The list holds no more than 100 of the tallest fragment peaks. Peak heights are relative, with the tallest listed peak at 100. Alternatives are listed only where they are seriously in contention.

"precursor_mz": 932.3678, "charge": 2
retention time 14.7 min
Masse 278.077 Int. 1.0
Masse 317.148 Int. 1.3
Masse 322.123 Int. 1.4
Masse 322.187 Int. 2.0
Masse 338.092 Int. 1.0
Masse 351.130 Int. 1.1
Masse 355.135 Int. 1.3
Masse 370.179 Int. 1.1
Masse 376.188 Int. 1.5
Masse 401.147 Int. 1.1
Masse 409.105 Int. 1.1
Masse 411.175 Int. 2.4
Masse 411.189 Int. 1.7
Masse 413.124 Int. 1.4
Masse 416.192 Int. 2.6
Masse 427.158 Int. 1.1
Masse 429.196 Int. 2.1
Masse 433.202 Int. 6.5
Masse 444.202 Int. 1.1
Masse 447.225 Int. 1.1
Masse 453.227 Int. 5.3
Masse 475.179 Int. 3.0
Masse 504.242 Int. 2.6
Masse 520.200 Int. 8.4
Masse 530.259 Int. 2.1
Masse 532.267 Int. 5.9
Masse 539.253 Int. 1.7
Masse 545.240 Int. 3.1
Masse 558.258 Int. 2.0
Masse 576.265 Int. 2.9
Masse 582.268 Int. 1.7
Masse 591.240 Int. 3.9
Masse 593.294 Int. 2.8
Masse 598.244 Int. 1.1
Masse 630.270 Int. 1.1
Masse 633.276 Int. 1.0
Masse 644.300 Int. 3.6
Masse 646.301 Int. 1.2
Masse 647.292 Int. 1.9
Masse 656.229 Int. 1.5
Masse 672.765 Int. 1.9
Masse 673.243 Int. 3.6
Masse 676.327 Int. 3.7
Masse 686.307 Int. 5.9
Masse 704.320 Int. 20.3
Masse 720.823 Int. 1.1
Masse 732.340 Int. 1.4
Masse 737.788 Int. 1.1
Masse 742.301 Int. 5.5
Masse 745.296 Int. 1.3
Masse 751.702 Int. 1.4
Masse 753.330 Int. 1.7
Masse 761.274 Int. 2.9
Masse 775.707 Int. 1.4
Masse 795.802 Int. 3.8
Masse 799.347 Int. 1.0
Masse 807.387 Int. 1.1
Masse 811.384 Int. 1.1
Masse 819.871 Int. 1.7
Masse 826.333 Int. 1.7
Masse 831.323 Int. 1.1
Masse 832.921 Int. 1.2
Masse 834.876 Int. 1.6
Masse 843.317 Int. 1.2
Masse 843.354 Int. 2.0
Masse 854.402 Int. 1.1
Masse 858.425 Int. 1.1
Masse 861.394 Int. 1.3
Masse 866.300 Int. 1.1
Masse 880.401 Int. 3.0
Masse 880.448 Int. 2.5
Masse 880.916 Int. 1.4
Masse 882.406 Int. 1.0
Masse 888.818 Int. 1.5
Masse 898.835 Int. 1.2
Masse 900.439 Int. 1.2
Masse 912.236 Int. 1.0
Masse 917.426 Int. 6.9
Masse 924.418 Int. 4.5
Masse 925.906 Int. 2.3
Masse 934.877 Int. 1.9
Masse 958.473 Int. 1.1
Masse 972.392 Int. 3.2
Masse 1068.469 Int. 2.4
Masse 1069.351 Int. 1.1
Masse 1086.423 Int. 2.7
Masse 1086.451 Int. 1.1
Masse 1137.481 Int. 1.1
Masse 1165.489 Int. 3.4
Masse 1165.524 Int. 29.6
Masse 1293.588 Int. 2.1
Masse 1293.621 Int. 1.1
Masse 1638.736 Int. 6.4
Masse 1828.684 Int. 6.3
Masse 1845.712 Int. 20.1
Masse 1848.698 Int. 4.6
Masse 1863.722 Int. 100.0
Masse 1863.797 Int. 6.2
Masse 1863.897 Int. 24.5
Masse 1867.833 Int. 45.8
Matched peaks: 322.187 y_2+ +FR, 453.227 y_3+ +M, 582.268 y_4+ +E, 742.301 y_5+ +C[Carbamidomethyl], 843.354 y_6+ +T, 972.392 y_7+ +E, 1086.423 y_8+ +N, 672.765 y_11++ +GNS, 520.200 b_4+, 826.333 y_6-NH3+, 737.788 y_12-NH3++, 761.274 b_7-NH3+, 1863.722 p+
Call: QEDFGNSNETC[Carbamidomethyl]EMFR (90%)
PTMs: carbamidomethylation on C11
Elemental formula: C75H110N22O30S2
Calculated mass: 1862.7200 Da
Mass error: +0.6 ppm
Bonds covered: 8 of 14
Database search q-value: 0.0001
From protein: Syntaxin UFE1 (UFE1, P41834)
Location: 34-48
Taxon: Saccharomyces cerevisiae
Observed mass: 1862.721 Da

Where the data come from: Sample source (organism): Saccharomyces cerevisiae. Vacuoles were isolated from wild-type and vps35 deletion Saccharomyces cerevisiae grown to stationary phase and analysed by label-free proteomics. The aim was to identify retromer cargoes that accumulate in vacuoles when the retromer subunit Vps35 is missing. Recorded for this sample: strain: BY4741; material: isolated vacuoles; genotype: vps35 deletion; time: stationary phase. The peptides come from proteins digested with trypsin. Instrument = timsTOF Pro.